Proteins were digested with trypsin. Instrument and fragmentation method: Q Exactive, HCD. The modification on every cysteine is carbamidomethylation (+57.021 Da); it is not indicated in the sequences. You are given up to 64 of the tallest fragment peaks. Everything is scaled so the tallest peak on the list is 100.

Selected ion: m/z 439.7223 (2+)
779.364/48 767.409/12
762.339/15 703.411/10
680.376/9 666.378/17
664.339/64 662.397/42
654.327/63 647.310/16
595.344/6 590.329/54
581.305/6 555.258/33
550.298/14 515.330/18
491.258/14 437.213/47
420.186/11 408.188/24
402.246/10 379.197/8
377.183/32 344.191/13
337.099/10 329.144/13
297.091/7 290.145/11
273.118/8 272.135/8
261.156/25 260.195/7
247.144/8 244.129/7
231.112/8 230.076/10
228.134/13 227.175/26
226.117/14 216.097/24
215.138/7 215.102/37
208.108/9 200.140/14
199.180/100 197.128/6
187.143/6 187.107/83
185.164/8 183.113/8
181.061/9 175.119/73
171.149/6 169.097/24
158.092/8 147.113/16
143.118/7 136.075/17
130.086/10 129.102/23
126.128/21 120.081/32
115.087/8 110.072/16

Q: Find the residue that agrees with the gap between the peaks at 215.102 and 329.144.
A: Gap: 114.042 | Match: asparagine (N) | Residue mass: 114.043

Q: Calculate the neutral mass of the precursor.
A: 877.430 Da, obtained as 2 × (m/z − 1.00728).

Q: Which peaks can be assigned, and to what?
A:
mz,ion
175.119,y1
290.145,y2
437.213,y3
550.298,y4
664.339,y5
779.364,y6
215.102,b2
329.144,b3
158.092,y1-NH3
272.135,y2-H2O
273.118,y2-NH3
420.186,y3-NH3
647.310,y5-NH3
762.339,y6-NH3
187.107,a2
120.081,imm. F

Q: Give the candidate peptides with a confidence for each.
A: VDNIFDR, 95%

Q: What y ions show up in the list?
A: y1, y2, y3, y4, y5 and y6.

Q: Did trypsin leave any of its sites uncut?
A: Zero missed sites.

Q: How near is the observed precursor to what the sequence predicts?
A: Calculated m/z: 439.7220; error: +0.8 ppm.

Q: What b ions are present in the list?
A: b2 and b3.